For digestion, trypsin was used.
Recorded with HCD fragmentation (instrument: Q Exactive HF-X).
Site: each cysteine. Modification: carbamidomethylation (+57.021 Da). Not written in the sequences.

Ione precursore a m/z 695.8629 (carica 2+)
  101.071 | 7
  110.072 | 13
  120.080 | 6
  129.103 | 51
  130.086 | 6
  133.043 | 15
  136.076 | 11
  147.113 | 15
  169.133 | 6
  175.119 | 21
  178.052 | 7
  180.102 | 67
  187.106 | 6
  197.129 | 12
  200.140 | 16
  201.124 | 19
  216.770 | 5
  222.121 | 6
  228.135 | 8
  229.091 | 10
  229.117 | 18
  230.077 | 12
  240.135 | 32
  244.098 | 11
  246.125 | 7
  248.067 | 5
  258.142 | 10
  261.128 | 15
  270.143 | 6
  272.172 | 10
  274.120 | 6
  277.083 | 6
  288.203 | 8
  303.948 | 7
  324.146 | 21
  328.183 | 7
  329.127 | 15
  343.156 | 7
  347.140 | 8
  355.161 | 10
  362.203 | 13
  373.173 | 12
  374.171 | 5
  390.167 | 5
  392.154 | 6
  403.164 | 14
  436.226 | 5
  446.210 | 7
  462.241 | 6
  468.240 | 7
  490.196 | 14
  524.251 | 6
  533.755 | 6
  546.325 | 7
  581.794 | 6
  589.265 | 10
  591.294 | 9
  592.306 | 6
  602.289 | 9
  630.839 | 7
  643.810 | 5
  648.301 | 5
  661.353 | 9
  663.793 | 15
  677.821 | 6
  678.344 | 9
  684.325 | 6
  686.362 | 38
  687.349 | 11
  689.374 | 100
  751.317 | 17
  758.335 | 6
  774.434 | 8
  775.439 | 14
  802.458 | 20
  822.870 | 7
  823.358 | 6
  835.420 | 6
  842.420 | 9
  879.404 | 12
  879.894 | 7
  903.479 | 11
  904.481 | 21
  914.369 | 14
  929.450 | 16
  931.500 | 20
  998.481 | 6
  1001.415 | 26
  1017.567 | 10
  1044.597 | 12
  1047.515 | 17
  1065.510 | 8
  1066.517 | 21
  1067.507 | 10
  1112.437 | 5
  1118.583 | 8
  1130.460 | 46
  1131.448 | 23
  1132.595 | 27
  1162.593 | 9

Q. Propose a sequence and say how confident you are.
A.
1) VSCLEIPGPHGPK (very high)

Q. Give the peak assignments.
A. 689.374 [y7], 129.103 [y1-H2O], 931.500 [y9], 802.458 [y8], 133.043 [C(cam) immonium], 329.127 [b3-H2O], 147.113 [y1], 110.072 [H immonium], 687.349 [p-NH3++], 589.265 [b5], 347.140 [b3], 187.106 [b2], 130.086 [y1-NH3]
Looks chimeric with: EKDIEIDALSQK (2+, m/z 694.87): 362.203 [y3], 373.173 [b3], 546.325 [y5], 661.353 [y6], 774.434 [y7], 903.479 [y8]